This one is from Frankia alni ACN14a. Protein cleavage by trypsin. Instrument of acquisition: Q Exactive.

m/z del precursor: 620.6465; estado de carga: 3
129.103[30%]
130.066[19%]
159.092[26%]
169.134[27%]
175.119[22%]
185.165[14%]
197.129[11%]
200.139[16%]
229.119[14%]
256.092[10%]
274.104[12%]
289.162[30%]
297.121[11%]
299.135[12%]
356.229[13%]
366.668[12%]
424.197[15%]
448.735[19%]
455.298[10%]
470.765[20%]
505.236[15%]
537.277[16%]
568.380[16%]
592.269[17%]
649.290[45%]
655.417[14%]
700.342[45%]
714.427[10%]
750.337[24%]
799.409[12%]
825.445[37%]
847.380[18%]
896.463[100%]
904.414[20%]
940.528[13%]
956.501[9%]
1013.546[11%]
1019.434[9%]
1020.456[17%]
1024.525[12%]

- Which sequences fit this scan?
  KQVVLSWDGPTGSTDGGR (0.99)

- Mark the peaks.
  649.29  y7
289.16  y3
159.09  imm(W)
750.34  y8
175.12  y1
904.41  y10
847.38  y9
592.27  y6
568.38  b5
505.24  y5
424.20  y9²⁺
655.42  b6
356.23  b3
274.10  internal TDG
366.67  y8-H2O²⁺
1013.55  b9
455.30  b4
256.09  internal TDG-H2O
1019.43  y11

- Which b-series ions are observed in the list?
  b3, b4, b5, b6 and b9.

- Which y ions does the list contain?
  y1, y3, y5, y6, y7, y8, y9, y10 and y11.

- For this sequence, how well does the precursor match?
  Compared with the calculated m/z (620.6464), the error amounts to +0.2 ppm.